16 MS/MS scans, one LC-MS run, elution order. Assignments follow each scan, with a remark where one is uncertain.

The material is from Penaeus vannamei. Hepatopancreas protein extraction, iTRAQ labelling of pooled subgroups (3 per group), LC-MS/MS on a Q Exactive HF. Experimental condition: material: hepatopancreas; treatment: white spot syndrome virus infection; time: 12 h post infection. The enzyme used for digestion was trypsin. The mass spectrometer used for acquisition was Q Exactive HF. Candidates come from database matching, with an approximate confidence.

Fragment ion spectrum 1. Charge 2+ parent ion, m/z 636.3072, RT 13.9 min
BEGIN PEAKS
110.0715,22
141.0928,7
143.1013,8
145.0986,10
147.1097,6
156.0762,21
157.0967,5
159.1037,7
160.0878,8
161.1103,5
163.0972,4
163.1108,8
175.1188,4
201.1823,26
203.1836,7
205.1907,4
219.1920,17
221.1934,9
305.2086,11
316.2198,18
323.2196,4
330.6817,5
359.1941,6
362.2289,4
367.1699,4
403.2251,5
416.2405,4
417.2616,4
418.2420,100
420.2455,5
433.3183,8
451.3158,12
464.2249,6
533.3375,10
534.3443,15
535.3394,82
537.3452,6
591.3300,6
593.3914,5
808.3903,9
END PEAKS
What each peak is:
y1 +H	156.0762
y3 +PN	367.1699
y4 +P	464.2249
b3 +[iTRAQ8plex]-TGQ	591.3300
b5 +C[Carbamidomethyl]G	808.3903
imm H	110.0715
Candidate sequences:
#1 [iTRAQ8plex]-TGQC[Carbamidomethyl]GPPNH | likely
Neutral mass: 1270.600 Da

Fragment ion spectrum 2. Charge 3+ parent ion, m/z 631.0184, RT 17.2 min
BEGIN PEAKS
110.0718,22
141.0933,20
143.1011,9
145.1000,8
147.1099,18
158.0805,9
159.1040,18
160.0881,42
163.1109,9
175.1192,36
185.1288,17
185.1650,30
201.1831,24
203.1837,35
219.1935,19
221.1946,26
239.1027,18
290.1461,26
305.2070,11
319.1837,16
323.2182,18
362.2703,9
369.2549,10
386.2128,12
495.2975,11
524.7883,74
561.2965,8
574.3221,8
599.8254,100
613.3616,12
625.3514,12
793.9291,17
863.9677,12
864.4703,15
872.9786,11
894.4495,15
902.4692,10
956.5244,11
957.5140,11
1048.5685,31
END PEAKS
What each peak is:
y1 +R	175.1192
y3++ +GS	160.0881
y5 +LE	561.2965
y8 +NQV	902.4692
b1++ +[iTRAQ8plex]-K[iTRAQ8plex]	369.2549
b3++ +HD	495.2975
p-NH3+++	625.3514
imm H	110.0718
Candidate sequences:
#1 [iTRAQ8plex]-K[iTRAQ8plex]HDNQVLEGSR | likely
Neutral mass: 1890.033 Da

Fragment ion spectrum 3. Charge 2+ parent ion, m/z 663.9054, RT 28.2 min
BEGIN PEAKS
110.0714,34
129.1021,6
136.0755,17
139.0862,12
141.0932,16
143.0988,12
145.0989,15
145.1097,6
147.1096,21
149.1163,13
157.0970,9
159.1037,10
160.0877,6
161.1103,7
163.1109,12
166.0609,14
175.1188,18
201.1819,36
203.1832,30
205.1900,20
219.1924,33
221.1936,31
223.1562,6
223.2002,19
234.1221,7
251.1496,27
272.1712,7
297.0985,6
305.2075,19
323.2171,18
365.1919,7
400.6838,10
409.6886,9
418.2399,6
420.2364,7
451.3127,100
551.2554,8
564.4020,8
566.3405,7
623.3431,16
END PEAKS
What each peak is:
y1 +K[iTRAQ8plex]	451.3127
y2 +L	564.4020
b2 +IH	251.1496
b3 +N	365.1919
b5 +AD	551.2554
a2	223.1562
imm H	110.0714
Candidate sequences:
#1 IHNADIVLK[iTRAQ8plex] | near certain
Modified residues: an iTRAQ 8-plex tag on K9; Formula: C53[13C]7H103N16[15N]O16; Calculated monoisotopic mass: 1325.7974 Da; Neutral mass: 1325.796 Da

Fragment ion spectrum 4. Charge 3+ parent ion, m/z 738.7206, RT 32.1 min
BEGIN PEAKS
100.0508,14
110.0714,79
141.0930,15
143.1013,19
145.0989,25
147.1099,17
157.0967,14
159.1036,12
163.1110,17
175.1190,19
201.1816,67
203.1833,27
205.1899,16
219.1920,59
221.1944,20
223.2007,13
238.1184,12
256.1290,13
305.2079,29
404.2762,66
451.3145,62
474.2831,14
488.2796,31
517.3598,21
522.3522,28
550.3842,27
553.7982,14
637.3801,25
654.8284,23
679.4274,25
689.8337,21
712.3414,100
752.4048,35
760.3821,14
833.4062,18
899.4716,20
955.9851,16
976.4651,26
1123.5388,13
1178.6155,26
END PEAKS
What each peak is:
y1 +K[iTRAQ8plex]	451.3145
y2 +A	522.3522
y3 +D	637.3801
y4 +N[Deamidated]	752.4048
y5 +F	899.4716
b1 +[iTRAQ8plex]-V	404.2762
b2 +I	517.3598
b8	1178.6155
imm H	110.0714
cleaved tag	305.2079
Candidate sequences:
#1 [iTRAQ8plex]-VIQTTTDDHFN[Deamidated]DAK[iTRAQ8plex] | near certain
Modified residues: an iTRAQ 8-plex tag on the N-terminus, deamidation on N11 and an iTRAQ 8-plex tag on K14; Formula: C82[13C]14H152N24[15N]2O33; Calculated monoisotopic mass: 2213.1426 Da; Neutral mass: 2213.140 Da

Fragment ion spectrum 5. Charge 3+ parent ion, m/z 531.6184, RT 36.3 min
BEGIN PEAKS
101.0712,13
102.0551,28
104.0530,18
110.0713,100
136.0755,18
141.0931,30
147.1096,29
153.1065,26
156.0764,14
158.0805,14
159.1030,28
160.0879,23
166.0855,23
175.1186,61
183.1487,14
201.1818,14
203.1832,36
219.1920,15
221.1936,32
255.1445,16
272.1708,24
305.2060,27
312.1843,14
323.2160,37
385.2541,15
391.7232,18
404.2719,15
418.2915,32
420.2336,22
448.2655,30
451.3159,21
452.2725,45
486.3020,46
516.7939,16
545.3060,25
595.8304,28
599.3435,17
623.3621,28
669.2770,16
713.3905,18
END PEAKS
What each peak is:
y1 +R	175.1186
y2 +P	272.1708
y3 +L	385.2541
y4 +T	486.3020
y5 +H	623.3621
y5++	312.1843
b2 +[iTRAQ8plex]-FF	599.3435
b3 +N	713.3905
y2-NH3	255.1445
imm Q	101.0712
imm E	102.0551
imm H	110.0713
Candidate sequences:
#1 [iTRAQ8plex]-FFNEQHTLPR | near certain
Modified residues: an iTRAQ 8-plex tag on the N-terminus; Formula: C66[13C]7H109N20[15N]O19; Calculated monoisotopic mass: 1591.8414 Da; Neutral mass: 1591.833 Da

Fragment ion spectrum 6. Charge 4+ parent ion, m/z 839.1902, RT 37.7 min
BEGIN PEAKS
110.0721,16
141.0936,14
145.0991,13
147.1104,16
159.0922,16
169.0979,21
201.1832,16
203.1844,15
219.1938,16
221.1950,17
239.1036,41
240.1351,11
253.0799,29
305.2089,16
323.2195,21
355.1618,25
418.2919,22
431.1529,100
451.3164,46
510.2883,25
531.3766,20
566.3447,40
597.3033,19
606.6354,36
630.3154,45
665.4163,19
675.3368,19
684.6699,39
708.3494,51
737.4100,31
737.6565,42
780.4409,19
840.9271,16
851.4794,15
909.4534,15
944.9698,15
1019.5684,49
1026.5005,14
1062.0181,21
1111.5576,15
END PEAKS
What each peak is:
y1 +K[iTRAQ8plex]	451.3164
y2 +D	566.3447
y3 +V	665.4163
y4 +D	780.4409
y5 +A	851.4794
y7 +PA	1019.5684
y7++	510.2883
b14++	840.9271
b15++ +H	909.4534
b15+++	606.6354
b16++ +A	944.9698
b16+++	630.3154
b17++ +Y	1026.5005
b17+++	684.6699
b18++ +A	1062.0181
b18+++	708.3494
b19++ +V	1111.5576
PA internal	169.0979
PAA internal	240.1351
PEGA internal	355.1618
imm H	110.0721
imm W	159.0922
Candidate sequences:
#1 [iTRAQ8plex]-TAWLDHGPSPEGAGHAYAVLPAADVDK[iTRAQ8plex] | very likely
Modified residues: an iTRAQ 8-plex tag on the N-terminus and an iTRAQ 8-plex tag on K27; Formula: C137[13C]14H229N39[15N]2O45; Calculated monoisotopic mass: 3352.7302 Da; Neutral mass: 3352.732 Da

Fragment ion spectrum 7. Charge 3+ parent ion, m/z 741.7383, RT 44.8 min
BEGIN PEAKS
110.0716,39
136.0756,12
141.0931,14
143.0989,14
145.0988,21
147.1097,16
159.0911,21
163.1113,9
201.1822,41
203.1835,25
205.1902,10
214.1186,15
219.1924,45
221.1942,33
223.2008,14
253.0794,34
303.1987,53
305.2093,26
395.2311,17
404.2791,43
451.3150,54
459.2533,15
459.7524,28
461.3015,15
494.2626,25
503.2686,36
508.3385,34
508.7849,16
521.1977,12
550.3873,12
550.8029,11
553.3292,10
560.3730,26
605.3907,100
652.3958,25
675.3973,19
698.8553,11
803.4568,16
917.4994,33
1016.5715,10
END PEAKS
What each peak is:
y1 +K[iTRAQ8plex]	451.3150
y2 +V	550.3873
b2 +[iTRAQ8plex]-TF	553.3292
b3 +V	652.3958
b4++ +H	395.2311
b5++ +E	459.7524
b6++ +S	503.2686
b9++ +IYD	698.8553
b6-H2O++	494.2626
b7-H2O++	550.8029
imm H	110.0716
imm Y	136.0756
Candidate sequences:
#1 [iTRAQ8plex]-TFVHESIYDEFVK[iTRAQ8plex] at M+1 | near certain
Modified residues: an iTRAQ 8-plex tag on the N-terminus and an iTRAQ 8-plex tag on K13; Formula: C90[13C]14H156N22[15N]2O29; Calculated monoisotopic mass: 2221.1880 Da; Neutral mass: 2222.193 Da (M+1 peak)

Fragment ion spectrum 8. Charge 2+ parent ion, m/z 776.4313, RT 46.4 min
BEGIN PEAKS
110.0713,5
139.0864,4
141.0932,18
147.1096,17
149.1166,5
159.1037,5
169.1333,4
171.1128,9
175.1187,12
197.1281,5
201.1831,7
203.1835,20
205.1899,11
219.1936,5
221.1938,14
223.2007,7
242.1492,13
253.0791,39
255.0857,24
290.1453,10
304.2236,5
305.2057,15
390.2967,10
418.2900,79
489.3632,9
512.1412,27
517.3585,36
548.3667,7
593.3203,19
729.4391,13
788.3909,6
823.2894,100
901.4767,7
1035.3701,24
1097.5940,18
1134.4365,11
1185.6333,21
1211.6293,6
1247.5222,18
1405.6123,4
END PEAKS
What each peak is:
y1 +R	175.1187
y2 +D	290.1453
y7	788.3909
y8 +L	901.4767
y10 +PV	1097.5940
y11 +N	1211.6293
b2 +IG	171.1128
b3 +A	242.1492
Candidate sequences:
#1 IGAVNPVLNAVVDDR | very likely
Modified residues: none; Formula: C67H114N20O22; Calculated monoisotopic mass: 1550.8417 Da; Neutral mass: 1550.848 Da

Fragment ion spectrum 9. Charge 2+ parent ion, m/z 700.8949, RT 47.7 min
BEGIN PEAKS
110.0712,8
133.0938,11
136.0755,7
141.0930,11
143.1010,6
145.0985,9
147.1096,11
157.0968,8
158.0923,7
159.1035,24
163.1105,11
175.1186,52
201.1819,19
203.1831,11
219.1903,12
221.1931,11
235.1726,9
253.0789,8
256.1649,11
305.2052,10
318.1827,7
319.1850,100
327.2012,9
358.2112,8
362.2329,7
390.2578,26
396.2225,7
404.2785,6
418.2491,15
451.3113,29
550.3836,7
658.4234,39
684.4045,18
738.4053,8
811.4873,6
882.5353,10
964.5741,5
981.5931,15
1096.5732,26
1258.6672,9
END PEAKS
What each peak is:
y1 +R	175.1186
b1 +[iTRAQ8plex]-G	362.2329
b4 +QTF	738.4053
b6 +II	964.5741
y1-NH3	158.0923
Candidate sequences:
#1 [iTRAQ8plex]-GQTFIIFDR | likely
Neutral mass: 1399.775 Da

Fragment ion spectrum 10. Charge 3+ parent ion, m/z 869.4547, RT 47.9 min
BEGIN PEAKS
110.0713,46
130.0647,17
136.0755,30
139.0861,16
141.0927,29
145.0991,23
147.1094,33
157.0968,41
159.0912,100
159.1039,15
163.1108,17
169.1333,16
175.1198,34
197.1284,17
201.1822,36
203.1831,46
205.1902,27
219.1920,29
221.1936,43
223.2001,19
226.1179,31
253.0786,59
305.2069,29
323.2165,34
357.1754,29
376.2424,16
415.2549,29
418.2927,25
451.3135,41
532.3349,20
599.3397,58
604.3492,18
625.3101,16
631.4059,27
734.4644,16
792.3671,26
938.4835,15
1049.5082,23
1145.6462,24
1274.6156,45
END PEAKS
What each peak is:
y1 +R	175.1198
y7	792.3671
y10 +SGI	1049.5082
y12 +PQ	1274.6156
b2 +[iTRAQ8plex]-NL	532.3349
b3 +V	631.4059
b8	1145.6462
VEQ internal	357.1754
imm W	159.0912
Candidate sequences:
#1 [iTRAQ8plex]-NLVTVEQGWPQSGIGSEIC[Carbamidomethyl]AR at M+1 | likely
Neutral mass: 2605.342 Da (M+1 peak)

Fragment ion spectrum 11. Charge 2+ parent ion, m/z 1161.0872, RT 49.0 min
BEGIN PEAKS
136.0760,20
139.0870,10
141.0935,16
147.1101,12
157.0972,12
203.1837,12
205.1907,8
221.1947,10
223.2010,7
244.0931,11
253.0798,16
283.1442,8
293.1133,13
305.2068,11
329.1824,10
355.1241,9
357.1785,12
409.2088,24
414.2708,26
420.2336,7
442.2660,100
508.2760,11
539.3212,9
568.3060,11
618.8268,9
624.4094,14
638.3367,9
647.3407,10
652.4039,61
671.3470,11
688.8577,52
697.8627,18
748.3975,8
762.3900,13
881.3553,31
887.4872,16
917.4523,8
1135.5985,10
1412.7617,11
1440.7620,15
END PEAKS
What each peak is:
b1 +[iTRAQ8plex]-H	442.2660
b2 +P	539.3212
b3 +I	652.4039
b8	1135.5985
b9++ +T	618.8268
b10++ +G	647.3407
b11++ +T	697.8627
b14++ +FYE	917.4523
b10-H2O++	638.3367
b11-H2O++	688.8577
b12-H2O++	762.3900
a1	414.2708
a3	624.4094
AGD internal	244.0931
YE internal	293.1133
imm Y	136.0760
Candidate sequences:
#1 [iTRAQ8plex]-HPIPEEGATGTFYEAGDIL | likely
Neutral mass: 2320.160 Da

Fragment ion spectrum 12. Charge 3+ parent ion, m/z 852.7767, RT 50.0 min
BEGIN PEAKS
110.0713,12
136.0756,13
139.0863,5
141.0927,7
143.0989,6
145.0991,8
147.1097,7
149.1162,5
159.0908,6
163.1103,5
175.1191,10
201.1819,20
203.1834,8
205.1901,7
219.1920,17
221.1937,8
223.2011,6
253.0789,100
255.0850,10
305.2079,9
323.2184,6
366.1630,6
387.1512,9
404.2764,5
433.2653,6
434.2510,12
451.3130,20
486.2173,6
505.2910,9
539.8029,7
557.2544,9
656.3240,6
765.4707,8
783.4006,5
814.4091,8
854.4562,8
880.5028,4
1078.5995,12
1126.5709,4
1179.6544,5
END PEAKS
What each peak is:
y1 +R	175.1191
y6	814.4091
b1 +[iTRAQ8plex]-E	434.2510
b2 +A	505.2910
imm Y	136.0756
Candidate sequences:
#1 [iTRAQ8plex]-EAPIK[iTRAQ8plex]N[Deamidated]SMFDYVEFTR | long shot
#2 [iTRAQ8plex]-EAPIK[iTRAQ8plex]NSMFDYVEFTR at M+1 | long shot
Neutral mass: 2555.308 Da

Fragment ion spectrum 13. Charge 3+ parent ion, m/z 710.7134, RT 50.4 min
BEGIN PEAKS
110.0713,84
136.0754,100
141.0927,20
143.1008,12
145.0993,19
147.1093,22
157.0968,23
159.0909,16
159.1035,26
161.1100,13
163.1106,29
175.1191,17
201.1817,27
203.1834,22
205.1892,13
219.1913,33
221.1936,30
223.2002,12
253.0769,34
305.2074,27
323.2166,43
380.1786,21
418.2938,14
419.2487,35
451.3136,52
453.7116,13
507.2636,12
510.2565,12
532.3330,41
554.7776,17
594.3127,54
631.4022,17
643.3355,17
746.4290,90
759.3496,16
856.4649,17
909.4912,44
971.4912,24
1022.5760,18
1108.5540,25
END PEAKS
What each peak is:
y1 +K[iTRAQ8plex]	451.3136
b1 +[iTRAQ8plex]-N	419.2487
b2 +L	532.3330
b3 +V	631.4022
b4 +D	746.4290
b5 +Y	909.4912
b6 +I	1022.5760
imm H	110.0713
imm Y	136.0754
cleaved tag	305.2074
Candidate sequences:
#1 [iTRAQ8plex]-NLVDYIHDSGEEK[iTRAQ8plex] at M+3 | near certain
Modified residues: an iTRAQ 8-plex tag on the N-terminus and an iTRAQ 8-plex tag on K13; Formula: C79[13C]14H147N23[15N]2O31; Calculated monoisotopic mass: 2126.1105 Da; Neutral mass: 2129.118 Da (M+3 peak)

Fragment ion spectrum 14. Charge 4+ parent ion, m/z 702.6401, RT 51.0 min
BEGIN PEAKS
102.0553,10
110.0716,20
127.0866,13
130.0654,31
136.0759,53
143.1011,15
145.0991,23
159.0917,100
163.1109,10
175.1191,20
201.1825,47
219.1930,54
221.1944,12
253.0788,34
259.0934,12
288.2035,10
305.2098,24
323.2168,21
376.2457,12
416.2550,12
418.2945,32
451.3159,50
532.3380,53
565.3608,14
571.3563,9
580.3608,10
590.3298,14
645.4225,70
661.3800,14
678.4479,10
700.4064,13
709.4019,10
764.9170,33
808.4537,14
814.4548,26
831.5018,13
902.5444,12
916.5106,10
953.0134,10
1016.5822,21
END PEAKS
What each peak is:
y1 +K[iTRAQ8plex]	451.3159
y2 +E	580.3608
y3 +E	709.4019
y4++ +K[iTRAQ8plex]	571.3563
y6++ +EE	700.4064
y7++ +E	764.9170
y8++ +V	814.4548
y10++ +NY	953.0134
b1 +[iTRAQ8plex]-L	418.2945
b2 +N	532.3380
b3 +I	645.4225
b4 +W	831.5018
b5 +A	902.5444
b6 +N	1016.5822
EE internal	259.0934
imm E	102.0553
imm Y	136.0759
imm W	159.0917
cleaved tag	305.2098
Candidate sequences:
#1 [iTRAQ8plex]-LNIWANYVEEEK[iTRAQ8plex]EEK[iTRAQ8plex] at M+1 | near certain
Modified residues: an iTRAQ 8-plex tag on the N-terminus, an iTRAQ 8-plex tag on K12 and an iTRAQ 8-plex tag on K15; Formula: C106[13C]21H200N29[15N]3O38; Calculated monoisotopic mass: 2805.5317 Da; Neutral mass: 2806.531 Da (M+1 peak)

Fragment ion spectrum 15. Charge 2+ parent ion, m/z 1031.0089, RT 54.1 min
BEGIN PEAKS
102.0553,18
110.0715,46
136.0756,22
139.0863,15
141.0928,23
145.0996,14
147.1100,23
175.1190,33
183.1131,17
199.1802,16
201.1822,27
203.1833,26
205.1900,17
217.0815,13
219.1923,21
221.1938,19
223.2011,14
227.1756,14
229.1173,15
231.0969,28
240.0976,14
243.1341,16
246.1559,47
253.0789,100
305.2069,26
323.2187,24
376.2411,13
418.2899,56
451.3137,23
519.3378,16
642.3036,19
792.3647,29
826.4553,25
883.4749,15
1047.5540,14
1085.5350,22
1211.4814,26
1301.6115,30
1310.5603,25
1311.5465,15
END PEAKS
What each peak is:
b1 +[iTRAQ8plex]-L	418.2899
b2 +T	519.3378
b5 +SGY	826.4553
b6 +G	883.4749
b8 +SD	1085.5350
b10 +SE	1301.6115
imm E	102.0553
imm Y	136.0756
Candidate sequences:
#1 [iTRAQ8plex]-LTSGYGSDSEVTELLDA | likely
Neutral mass: 2060.003 Da

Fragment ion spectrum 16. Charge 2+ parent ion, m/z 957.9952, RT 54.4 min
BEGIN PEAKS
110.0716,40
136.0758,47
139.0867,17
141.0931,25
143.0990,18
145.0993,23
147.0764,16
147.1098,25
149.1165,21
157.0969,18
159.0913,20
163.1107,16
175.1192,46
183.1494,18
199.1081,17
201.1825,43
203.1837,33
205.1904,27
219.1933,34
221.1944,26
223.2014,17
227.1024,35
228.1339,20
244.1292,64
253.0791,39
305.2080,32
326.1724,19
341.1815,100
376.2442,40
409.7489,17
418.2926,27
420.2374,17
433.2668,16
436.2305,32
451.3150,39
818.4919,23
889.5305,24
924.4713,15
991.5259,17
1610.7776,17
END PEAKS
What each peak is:
y1 +R	175.1192
y3 +FN	436.2305
y8	991.5259
b1 +[iTRAQ8plex]-A	376.2442
b2 +G	433.2668
b6	924.4713
Candidate sequences:
#1 [iTRAQ8plex]-AGQTFDVLVEDFNR | likely
Neutral mass: 1913.976 Da